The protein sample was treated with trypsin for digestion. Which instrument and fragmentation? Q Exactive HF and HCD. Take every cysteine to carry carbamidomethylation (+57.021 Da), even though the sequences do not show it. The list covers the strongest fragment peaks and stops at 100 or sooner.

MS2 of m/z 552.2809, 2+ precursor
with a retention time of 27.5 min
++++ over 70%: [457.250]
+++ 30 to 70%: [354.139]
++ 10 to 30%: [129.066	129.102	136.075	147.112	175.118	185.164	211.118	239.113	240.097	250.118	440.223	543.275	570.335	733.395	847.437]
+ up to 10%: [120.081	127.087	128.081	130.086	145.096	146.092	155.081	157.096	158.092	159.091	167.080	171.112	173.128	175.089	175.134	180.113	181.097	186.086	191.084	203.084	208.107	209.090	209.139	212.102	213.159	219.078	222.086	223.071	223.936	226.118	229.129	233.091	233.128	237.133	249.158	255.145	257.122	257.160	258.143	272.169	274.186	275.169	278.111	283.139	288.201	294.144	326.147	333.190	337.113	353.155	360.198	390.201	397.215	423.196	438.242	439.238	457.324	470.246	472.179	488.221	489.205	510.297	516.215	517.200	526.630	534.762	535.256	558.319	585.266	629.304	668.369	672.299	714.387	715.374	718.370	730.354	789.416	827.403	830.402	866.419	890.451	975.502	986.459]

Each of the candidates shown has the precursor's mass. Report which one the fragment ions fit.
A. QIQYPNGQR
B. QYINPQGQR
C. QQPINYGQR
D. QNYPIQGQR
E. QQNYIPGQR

Answer E: QQNYIPGQR.

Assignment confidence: 99%
Fragment ions:
175.12,y1 +R
360.20,y3 +GQ
457.25,y4 +P
229.13,y4++
570.34,y5 +I
733.40,y6 +Y
847.44,y7 +N
975.50,y8 +Q
257.12,b2 +QQ
158.09,y1-NH3
439.24,y4-H2O
440.22,y4-NH3
239.11,b2-H2O
240.10,b2-NH3
353.16,b3-H2O
354.14,b3-NH3
516.22,b4-H2O
517.20,b4-NH3
629.30,b5-H2O
543.28,prec-H2O++
127.09,PG-CO internal
155.08,PG internal
186.09,GQ internal
250.12,NY-CO internal
278.11,NY internal
283.14,PGQ internal
136.08,imm. Y